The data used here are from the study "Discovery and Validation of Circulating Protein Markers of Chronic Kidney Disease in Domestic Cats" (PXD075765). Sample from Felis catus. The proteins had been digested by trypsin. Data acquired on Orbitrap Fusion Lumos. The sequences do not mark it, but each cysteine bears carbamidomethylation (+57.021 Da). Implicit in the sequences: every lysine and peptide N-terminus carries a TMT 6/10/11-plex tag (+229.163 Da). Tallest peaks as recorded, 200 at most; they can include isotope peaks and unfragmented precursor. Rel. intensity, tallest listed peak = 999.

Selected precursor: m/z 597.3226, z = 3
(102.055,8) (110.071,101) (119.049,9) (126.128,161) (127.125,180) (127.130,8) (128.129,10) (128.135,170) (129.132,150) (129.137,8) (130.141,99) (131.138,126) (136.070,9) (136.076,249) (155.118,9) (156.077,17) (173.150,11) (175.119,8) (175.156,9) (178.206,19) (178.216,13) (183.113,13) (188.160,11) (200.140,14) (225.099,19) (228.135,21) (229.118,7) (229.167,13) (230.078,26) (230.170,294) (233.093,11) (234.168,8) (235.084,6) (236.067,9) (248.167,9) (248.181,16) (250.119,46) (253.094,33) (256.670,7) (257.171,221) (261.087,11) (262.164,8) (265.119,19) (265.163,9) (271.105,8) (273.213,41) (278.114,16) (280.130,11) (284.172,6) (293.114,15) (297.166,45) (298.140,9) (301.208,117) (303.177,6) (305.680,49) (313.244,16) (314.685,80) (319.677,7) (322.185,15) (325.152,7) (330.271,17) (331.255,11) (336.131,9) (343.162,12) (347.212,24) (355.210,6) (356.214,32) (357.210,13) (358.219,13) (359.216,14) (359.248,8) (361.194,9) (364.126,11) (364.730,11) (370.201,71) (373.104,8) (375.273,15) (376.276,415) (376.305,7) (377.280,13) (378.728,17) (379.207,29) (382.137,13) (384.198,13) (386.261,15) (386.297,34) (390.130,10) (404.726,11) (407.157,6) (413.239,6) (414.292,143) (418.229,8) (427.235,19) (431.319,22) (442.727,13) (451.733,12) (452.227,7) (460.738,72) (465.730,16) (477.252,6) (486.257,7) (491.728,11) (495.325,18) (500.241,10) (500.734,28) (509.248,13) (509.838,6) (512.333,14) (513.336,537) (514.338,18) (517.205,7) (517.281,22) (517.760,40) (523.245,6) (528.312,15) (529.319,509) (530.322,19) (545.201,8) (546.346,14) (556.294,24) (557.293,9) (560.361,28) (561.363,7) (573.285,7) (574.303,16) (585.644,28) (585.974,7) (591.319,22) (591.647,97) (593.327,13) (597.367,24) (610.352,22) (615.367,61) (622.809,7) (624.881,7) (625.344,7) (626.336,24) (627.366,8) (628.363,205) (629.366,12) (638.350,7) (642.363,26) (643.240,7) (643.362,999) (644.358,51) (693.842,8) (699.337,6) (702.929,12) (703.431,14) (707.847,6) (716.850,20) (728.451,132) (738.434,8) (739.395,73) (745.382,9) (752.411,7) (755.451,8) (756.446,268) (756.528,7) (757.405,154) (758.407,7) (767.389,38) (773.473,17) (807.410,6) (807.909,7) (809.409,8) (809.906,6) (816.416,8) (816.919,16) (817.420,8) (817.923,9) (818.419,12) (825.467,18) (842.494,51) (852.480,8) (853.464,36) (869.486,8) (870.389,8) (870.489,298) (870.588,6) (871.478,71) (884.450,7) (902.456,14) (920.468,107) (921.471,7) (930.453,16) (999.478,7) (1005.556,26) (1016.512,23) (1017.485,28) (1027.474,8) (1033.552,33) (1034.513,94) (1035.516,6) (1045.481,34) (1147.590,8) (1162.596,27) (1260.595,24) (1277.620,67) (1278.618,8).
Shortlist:
1) AIDNINYEDHK [very strong, 99%]
Theoretical neutral mass: 1788.9412 Da
Bond coverage: 10 of 10
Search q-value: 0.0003
From protein: Complement factor B (CFB, A0ABI7YSR0)
Species: Felis catus
Residues whose order the peaks leave open: none
Matched peaks: y1+ (376.276) | y2+ (513.336) | y2++ (257.171) | y3+ (628.363) | y3++ (314.685) | y4+ (757.405) | y4++ (379.207) | y5+ (920.468) | y5++ (460.738) | y6+ (1034.513) | y6++ (517.760) | y7+ (1147.590) | y7++ (574.303) | y10++ (745.382) | b1+ (301.208) | b2+ (414.292) | b3+ (529.319) | b4+ (643.362) | b5+ (756.446) | b6+ (870.489) | b7+ (1033.552) | b8+ (1162.596) | b9+ (1277.620) | b10++ (707.847) | y1-NH3+ (359.248) | y2-H2O+ (495.325) | y3-H2O+ (610.352) | y3-H2O++ (305.680) | y4-H2O+ (739.395) | y4-H2O++ (370.201) | y5-H2O+ (902.456) | y5-H2O++ (451.733) | y5-NH3++ (452.227) | y6-NH3+ (1017.485) | y6-NH3++ (509.248) | y8-NH3++ (622.809) | b4-NH3+ (626.336) | b5-H2O+ (738.434) | b6-H2O+ (852.480) | b6-NH3+ (853.464) | b9-NH3+ (1260.595) | b10-NH3++ (699.337) | a1+ (273.213) | a2+ (386.297) | a4+ (615.367) | a5+ (728.451) | a6+ (842.494) | a7+ (1005.556) | p-H2O+++ (591.319) | p-NH3+++ (591.647) | internal-NI-CO (200.140) | internal-DH-CO (225.099) | internal-NI (228.135) | internal-ID (229.118) | internal-DN (230.078) | internal-NY-CO (250.119) | internal-DH (253.094) | internal-YE-CO (265.119) | internal-NY (278.114) | internal-YE (293.114) | internal-IDN (343.162) | internal-EDH-H2O (364.126) | internal-EDH (382.137) | internal-NYE (407.157) | internal-YEDH (545.201) | Imm-E (102.055) | Imm-H (110.071) | Imm-Y (136.076) | tag ion (230.170) | reporter (126.128) | reporter (127.125) | reporter (127.130) | reporter (128.129) | reporter (128.135) | reporter (129.132) | reporter (129.137) | reporter (130.141) | reporter (131.138) | y1+ M+1 (377.280) | y2+ M+1 (514.338) | b3+ M+1 (530.322) | y3+ M+1 (629.366) | y4+ M+1 (758.407) | y5+ M+1 (921.471) | y6+ M+1 (1035.516) | b9+ M+1 (1278.618)